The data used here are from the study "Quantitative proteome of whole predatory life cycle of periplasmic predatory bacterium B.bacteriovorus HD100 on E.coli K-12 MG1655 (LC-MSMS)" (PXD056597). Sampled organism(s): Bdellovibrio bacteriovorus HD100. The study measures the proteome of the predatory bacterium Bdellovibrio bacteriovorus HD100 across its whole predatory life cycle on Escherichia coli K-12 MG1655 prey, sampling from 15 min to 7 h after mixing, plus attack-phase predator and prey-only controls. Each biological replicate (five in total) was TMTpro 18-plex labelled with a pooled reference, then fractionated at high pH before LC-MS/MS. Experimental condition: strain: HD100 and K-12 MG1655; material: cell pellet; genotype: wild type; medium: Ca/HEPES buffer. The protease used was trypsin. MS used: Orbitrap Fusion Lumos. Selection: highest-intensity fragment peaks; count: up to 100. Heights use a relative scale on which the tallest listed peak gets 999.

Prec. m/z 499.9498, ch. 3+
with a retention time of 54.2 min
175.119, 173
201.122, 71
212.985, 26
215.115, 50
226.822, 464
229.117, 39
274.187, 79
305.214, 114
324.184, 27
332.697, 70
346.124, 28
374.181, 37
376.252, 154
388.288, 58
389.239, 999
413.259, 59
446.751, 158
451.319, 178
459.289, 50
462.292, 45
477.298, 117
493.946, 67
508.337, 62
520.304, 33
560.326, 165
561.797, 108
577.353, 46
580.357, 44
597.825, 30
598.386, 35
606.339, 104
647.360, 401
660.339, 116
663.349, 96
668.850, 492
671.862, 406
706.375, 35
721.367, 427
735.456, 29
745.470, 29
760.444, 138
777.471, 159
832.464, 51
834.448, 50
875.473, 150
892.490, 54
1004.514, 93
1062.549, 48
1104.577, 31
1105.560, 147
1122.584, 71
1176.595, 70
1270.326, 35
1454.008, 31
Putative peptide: (tmtpro)-ATEDLSFRVR
Probability: 0.99
Theoretical neutral mass: 1496.8272 Da
Bond coverage: 8 of 9
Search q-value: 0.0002
Protein: Porin (Bd0459, Q6MQK7)
Position in protein: 60-69
Order taken from the database: F7-R8
Ions assigned: 175.119 is y1, 274.187 is y2, 577.353 is y4, 332.697 is y5++, 777.471 is y6, 389.239 is y6++, 892.490 is y7, 446.751 is y7++, 1122.584 is y9, 561.797 is y9++, 376.252 is b1, 477.298 is b2, 606.339 is b3, 721.367 is b4, 834.448 is b5, 413.259 is y3-NH3, 560.326 is y4-NH3, 647.360 is y5-NH3, 324.184 is y5-NH3++, 760.444 is y6-NH3, 875.473 is y7-NH3, 1004.514 is y8-NH3, 1104.577 is y9-H2O, 1105.560 is y9-NH3, 459.289 is b2-H2O, 493.946 is parent-H2O+++, 201.122 is internal LS, 229.117 is internal DL, 346.124 is internal TED, 305.214 is whole tag